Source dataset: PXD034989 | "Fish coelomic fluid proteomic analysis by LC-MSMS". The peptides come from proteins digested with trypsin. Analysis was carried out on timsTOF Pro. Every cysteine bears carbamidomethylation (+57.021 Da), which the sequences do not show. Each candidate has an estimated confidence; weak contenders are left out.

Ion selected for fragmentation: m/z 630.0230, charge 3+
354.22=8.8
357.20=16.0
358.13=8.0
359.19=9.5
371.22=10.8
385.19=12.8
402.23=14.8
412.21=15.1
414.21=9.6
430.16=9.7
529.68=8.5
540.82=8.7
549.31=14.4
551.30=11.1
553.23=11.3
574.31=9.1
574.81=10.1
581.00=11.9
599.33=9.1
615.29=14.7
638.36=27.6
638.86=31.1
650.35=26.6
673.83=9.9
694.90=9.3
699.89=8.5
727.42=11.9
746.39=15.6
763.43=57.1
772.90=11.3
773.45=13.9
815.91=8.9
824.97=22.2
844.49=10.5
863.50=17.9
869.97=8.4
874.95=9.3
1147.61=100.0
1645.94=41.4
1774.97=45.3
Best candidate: IETGVLKPGMVLTFSPAK
P(correct): 99%
Alternatives: none
Chemical formula: C87H146N20O24S; Calculated mass: 1887.0540 Da; Precursor mass error: -3.6 ppm; Bonds covered: 9 of 17; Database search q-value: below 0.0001
Annotation:
b(7)++	371.22
int PGMV	385.19
y(4)	402.23
int KPGM	414.21
y(5)	549.31
y(11)++	574.31
y(11)++ M+1	574.81
y(12)++	638.36
y(12)++ M+1	638.86
y(6)	650.35
y(13)++	694.90
y(7)	763.43
y(8)-H2O	844.49
y(11)	1147.61
y(16)	1645.94
y(17)	1774.97